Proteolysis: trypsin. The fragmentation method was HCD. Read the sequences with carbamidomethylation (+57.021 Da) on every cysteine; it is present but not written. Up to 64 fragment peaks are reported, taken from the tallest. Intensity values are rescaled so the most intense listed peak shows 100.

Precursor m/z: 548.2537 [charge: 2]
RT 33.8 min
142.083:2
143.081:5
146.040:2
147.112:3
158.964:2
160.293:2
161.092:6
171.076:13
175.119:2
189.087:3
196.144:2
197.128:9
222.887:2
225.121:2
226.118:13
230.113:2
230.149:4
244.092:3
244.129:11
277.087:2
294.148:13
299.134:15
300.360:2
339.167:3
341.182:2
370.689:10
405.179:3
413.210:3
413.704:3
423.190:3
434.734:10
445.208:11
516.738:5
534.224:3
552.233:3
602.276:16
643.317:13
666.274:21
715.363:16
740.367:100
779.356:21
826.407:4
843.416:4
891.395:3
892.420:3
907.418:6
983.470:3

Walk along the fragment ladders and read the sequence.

The 2+ precursor ion, m/z 548.2537, has neutral mass 1094.493 Da.

The y series is read from the C-terminus and starts from water plus a proton (19.018):
y1 147.112: +128.094 = K
y2 294.148: +147.036 = M(+15.99)
y3 423.190: +129.042 = E
y4 552.233: +129.043 = E
y5 666.274: +114.041 = N
y6 779.356: +113.082 = L/I
y7 907.418: +128.062 = Q
What is left from the last y ion to MH+: 188.08 = maybe S + T; order not shown

Together the steps give {188.08}QLNEEM(+15.99)K, with each open stretch written as its mass. L is written for L/I.

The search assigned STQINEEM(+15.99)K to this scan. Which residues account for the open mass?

188.08 Da is ST, whose residues add up to 188.080.
Total: 1094.491 Da calculated, 1094.493 Da from the precursor.

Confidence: confident
Matched peaks: y5 (666.274), y6 (779.356), y5-CH4SO (602.276), y6-CH4SO (715.363), b3-H2O (299.134), y2 (294.148), b2-H2O (171.076), y7-H2O 2+ (445.208), a2 (161.092), y7 (907.418), y7-CH4SO (843.416), y2-CH4SO (230.149), y3 (423.190), b2 (189.087), y3-H2O (405.179), y4-H2O (534.224), y4 (552.233), y1 (147.112)